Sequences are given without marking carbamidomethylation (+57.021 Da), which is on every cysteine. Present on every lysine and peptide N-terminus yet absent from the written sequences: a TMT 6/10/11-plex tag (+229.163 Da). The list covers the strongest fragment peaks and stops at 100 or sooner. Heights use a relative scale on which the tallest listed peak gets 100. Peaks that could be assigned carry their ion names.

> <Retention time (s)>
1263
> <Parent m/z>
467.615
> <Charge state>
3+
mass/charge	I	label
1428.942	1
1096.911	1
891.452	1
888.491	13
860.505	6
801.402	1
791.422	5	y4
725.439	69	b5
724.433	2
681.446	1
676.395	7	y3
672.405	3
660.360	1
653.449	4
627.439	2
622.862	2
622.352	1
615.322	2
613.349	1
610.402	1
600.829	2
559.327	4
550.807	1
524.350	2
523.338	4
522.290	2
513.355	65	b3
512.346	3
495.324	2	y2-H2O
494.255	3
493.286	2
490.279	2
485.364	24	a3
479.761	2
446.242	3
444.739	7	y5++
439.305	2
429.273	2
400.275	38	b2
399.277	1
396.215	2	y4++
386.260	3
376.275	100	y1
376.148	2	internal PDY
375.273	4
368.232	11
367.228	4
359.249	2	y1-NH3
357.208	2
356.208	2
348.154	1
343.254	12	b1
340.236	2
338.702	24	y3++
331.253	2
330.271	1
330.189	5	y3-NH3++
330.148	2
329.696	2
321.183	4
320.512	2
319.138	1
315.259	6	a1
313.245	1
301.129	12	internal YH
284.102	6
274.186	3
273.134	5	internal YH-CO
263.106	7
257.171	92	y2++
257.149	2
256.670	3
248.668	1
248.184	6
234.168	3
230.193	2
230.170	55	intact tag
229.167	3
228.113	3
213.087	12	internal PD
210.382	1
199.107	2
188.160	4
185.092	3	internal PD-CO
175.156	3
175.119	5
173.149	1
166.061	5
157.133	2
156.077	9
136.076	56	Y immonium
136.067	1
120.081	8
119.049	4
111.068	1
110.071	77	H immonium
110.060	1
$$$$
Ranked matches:
#1 LGLPDYHK [99%]
Modified residues: only the fixed ones | Molecular formula: C60[13C]8H107N13[15N]2O16 | Matched intensity: 77% | Backbone bonds with an ion: 7 of 7 | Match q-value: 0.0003

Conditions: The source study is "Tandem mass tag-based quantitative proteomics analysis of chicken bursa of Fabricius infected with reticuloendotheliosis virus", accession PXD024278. The sample is from Gallus gallus. The proteins had been digested by trypsin. How were the spectra acquired? On Q Exactive Plus, using HCD.